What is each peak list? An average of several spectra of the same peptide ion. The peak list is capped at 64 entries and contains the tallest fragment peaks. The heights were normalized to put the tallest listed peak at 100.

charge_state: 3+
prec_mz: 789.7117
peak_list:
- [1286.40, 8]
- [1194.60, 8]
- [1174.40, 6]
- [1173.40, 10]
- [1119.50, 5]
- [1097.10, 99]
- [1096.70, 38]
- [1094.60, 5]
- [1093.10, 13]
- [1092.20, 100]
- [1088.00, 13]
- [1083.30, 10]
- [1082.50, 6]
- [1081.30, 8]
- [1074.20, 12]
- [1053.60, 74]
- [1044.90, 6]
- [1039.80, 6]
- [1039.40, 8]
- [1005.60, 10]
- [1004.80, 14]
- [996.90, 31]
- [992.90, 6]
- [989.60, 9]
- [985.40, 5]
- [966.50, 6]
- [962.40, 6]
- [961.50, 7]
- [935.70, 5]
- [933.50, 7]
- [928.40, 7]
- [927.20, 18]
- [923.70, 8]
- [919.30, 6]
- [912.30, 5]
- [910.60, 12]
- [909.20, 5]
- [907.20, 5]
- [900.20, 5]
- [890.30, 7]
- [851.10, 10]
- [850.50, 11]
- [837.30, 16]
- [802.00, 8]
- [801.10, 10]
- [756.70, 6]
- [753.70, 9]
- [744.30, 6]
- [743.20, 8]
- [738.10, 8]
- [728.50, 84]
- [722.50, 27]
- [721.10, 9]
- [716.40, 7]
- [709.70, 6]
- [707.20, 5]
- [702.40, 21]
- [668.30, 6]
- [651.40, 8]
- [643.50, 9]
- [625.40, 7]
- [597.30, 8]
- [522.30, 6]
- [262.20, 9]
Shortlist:
#1 ALPTDAVQMFVLDEADEM[Oxidation]LSR 0.99
PTMs: oxidation on M18; Elemental formula: C101H163N25O36S2; Monoisotopic mass: 2366.1134 Da; Matched intensity: 53%; Bond coverage: 13 of 20; From protein: ATP-dependent RNA helicase eIF4A (tif1, P47943); Protein positions: 156-176; Protein's organism: Schizosaccharomyces pombe
Peak identities: [(522.30, "y4"), (643.50, "b12 2+"), (668.30, "b7"), (721.10, "y12 2+"), (756.70, "b14-H2O 2+"), (801.10, "b15 2+"), (837.30, "y7"), (850.50, "y14 2+"), (909.20, "b9-H2O"), (923.70, "b17 2+"), (927.20, "b9"), (992.90, "y17 2+"), (996.90, "b18 2+"), (1053.60, "b19 2+"), (1074.20, "b10"), (1081.30, "y9"), (1082.50, "y9 iso1"), (1083.30, "y19-NH3 2+ or y19-H2O 2+"), (1088.00, "b20-H2O 2+"), (1092.20, "y19 2+"), (1097.10, "b20 2+"), (1173.40, "b11"), (1174.40, "b11 iso1"), (1286.40, "b12")]

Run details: In terms of species, the sample is from Schizosaccharomyces pombe. Fragmentation type: CID. Low-resolution MS/MS; allow 0.5 m/z on fragment masses.